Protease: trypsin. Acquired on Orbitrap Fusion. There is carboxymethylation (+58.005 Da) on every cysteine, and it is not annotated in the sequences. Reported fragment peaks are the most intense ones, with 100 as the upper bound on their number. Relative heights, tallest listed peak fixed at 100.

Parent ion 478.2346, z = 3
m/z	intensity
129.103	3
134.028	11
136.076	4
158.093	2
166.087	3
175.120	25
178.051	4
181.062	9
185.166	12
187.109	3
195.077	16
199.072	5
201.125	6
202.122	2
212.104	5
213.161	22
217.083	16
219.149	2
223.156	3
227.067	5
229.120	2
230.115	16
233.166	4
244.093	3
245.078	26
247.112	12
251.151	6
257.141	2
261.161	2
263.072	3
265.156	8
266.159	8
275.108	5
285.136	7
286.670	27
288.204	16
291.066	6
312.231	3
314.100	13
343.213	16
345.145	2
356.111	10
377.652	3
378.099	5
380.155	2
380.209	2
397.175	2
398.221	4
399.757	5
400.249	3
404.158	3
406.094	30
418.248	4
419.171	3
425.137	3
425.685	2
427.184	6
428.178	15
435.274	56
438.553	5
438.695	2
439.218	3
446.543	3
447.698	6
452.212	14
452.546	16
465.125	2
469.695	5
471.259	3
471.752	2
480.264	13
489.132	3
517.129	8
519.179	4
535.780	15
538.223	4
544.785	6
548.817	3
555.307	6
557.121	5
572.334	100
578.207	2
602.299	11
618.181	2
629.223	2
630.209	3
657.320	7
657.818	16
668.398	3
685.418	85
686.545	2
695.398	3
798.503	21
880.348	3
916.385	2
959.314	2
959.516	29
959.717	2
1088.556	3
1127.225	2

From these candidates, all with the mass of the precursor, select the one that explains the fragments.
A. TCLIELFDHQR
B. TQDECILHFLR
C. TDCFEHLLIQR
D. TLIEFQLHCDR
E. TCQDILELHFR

B, peptide TQDECILHFLR. Matches (b and y ions) = 2 for A, 16 for B, 3 for C, 1 for D and 4 for E.

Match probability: 99%
Ions assigned: y1-NH3 at 158.093, y1 at 175.120, a2 at 202.122, b2-H2O at 212.104, int(DE-CO) at 217.083, int(LH-CO) at 223.156, int(DE-H2O) at 227.067, b2 at 230.115, int(FL-CO) at 233.166, int(QD) at 244.093, int(DE) at 245.078, int(CI-CO) at 247.112, int(LH) at 251.151, int(HF-CO) at 257.141, int(FL) at 261.161, int(EC-CO) at 263.072, int(CI) at 275.108, int(HF) at 285.136, y4^2 at 286.670, y2 at 288.204, int(EC) at 291.066, y5^2 at 343.213, b3 at 345.145, int(LHF) at 398.221, y6^2 at 399.757, int(DEC) at 406.094, y3-NH3 at 418.248, y3 at 435.274, y7-NH3^2 at 471.752, y7^2 at 480.264, int(DECI) at 519.179, y8-H2O^2 at 535.780, y8^2 at 544.785, y4-NH3 at 555.307, y4 at 572.334, y9^2 at 602.299, b5-NH3 at 618.181, y10-H2O^2 at 657.320, y10-NH3^2 at 657.818, y5-NH3 at 668.398, y5 at 685.418, y6 at 798.503, y7 at 959.516, y8 at 1088.556